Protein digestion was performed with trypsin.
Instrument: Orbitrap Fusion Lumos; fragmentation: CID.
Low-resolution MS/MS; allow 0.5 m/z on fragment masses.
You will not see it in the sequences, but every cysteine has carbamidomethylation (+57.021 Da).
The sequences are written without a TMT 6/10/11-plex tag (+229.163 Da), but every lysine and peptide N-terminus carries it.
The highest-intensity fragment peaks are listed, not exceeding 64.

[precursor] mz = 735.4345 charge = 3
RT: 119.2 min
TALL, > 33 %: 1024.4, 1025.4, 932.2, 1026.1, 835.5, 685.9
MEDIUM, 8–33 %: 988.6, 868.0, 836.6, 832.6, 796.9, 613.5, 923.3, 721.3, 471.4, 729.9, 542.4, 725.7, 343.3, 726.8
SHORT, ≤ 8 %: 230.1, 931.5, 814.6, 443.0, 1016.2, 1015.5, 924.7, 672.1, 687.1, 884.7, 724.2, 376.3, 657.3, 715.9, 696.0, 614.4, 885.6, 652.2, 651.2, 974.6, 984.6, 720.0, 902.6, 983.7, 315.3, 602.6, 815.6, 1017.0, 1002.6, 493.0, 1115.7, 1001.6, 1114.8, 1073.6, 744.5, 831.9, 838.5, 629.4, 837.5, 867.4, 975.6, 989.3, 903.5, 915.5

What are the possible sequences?
1. LQAAMASVIVRPSSSTK (0.99)

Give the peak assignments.
376.3 y1 +K; 835.5 y6; 602.6 y9^2 +IVR; 796.9 y13^2; 831.9 y14^2 +A; 931.5 y16^2 +QA; 343.3 b1 +L; 471.4 b2 +Q; 542.4 b3 +A; 613.5 b4 +A; 744.5 b5 +M; 902.6 b7 +AS; 1001.6 b8 +V; 1114.8 b9 +I; 685.9 b11^2 +VR; 974.6 y7-NH3; 1073.6 y8-NH3; 984.6 b8-NH3; 315.3 a1; 614.4 b4+i; 836.6 y6+i; 975.6 y7-NH3+i

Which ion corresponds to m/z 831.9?
The ion y14^2 accounts for m/z 831.9: the last 14 residues (AMASVIVRPSSSTK), charge 2+.

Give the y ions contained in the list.
y1, y6, y9, y13, y14 and y16.

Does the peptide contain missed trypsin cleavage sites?
None.

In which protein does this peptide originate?
Probable JmjC domain-containing histone demethylation protein 2C (JMJD1C, Q15652), residues 1298 to 1314.